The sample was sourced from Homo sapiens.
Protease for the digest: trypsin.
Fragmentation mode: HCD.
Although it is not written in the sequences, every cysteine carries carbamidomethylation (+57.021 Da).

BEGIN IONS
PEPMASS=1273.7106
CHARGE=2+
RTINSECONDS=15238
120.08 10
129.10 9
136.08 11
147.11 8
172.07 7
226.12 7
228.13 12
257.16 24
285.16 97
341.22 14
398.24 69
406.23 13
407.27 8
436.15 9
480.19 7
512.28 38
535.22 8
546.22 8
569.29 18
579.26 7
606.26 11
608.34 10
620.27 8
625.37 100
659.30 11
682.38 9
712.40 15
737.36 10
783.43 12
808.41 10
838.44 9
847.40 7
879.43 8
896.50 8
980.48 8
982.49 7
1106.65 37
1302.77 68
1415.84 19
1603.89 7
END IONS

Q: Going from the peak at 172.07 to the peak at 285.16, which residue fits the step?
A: Observed difference: 113.09. Matching residue: leucine or isoleucine (L/I). Residue mass: 113.08.

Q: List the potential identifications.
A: [+43.0058]-GAILNISSGSGMLPVPLLTIYSATK, fairly confident

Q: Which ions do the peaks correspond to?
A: b6 at 625.37, b3 at 285.16, b4 at 398.24, y12 at 1302.77, b5 at 512.28, y10 at 1106.65, a3 at 257.16, y13 at 1415.84, y5 at 569.29, b7 at 712.40, int(ILN) at 341.22, y4 at 406.23, y7 at 783.43, int(LN) at 228.13, imm Y at 136.08, b6-NH3 at 608.34, b9-H2O at 838.44, y6 at 682.38, y1-H2O at 129.10, y8 at 896.50, y1 at 147.11, b2 at 172.07, b11-H2O at 982.49

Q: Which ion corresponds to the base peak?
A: Ion b6 is the peak at m/z 625.37: the first 6 residues (GAILNI), charge 1+.

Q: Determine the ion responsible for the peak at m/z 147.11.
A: Identity of m/z 147.11: y1 - the last residue (K), charge 1+.